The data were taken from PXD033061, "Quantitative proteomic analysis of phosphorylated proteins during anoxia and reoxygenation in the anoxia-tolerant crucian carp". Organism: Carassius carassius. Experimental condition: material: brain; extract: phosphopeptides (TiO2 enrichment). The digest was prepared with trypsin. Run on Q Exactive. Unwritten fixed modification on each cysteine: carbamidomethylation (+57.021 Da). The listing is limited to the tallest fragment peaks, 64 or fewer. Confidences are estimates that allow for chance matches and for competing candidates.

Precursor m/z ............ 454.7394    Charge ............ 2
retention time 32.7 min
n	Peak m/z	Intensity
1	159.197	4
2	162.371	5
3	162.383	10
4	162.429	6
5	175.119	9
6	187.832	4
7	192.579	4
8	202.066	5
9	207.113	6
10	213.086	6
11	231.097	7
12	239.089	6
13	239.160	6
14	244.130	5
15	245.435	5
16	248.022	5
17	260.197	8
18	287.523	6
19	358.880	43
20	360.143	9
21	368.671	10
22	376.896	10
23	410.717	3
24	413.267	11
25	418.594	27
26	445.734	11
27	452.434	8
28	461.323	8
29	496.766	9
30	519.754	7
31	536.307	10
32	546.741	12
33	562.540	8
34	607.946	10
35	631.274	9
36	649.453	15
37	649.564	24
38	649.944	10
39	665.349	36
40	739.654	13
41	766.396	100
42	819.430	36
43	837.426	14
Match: AATEEFLK
Confidence: moderate
Alternative assignments: AATEEFIK, very weak
These differ only by I and L, which have the same mass.
Precursor neutral mass: 907.464 Da
Assignments (first sequence):
* 213.086 = internal-TE-H2O
* 231.097 = internal-TE
* 244.130 = b3
* 260.197 = y2
* 445.734 = parent-H2O^2+
* 536.307 = y4
* 631.274 = b6-H2O
* 665.349 = y5
* 766.396 = y6
* 819.430 = y7-H2O
* 837.426 = y7